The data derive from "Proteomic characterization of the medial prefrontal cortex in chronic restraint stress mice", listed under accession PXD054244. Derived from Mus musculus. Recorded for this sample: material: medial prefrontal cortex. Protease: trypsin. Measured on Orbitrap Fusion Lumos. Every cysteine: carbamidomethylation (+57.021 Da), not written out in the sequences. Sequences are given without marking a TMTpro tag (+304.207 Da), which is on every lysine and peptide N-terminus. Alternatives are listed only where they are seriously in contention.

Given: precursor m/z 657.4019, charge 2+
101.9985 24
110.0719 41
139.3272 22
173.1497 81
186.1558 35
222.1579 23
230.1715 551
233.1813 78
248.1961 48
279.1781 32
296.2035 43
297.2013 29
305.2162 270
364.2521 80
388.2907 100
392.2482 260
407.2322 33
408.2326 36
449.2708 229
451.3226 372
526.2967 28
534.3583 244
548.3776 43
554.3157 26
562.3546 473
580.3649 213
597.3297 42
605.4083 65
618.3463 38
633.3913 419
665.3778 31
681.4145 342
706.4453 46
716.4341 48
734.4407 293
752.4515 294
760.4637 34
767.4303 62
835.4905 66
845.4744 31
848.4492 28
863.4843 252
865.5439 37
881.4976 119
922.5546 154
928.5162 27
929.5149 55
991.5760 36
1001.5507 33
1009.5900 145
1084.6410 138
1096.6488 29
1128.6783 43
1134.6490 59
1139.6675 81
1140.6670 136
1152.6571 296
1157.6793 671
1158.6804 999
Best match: SGLATEK (almost certain)
Modifications: only the fixed ones; Calculated mass: 1312.7848 Da; Bond coverage: 6 of 6; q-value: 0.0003; Source protein: Cytoskeleton-associated protein 5 (Ckap5, A2AGT5); Neutral mass: 1312.789 Da; Order taken from the database: none
Explained peaks:
tag ion: 305.2162
a1: 364.2521
b1: 392.2482
b2: 449.2708
y1: 451.3226
a3: 534.3583
b3: 562.3546
y2: 580.3649
b4: 633.3913
y3: 681.4145
a5: 706.4453
b5-H2O: 716.4341
b5: 734.4407
y4: 752.4515
a6: 835.4905
b6-H2O: 845.4744
b6: 863.4843
y5: 865.5439
y6: 922.5546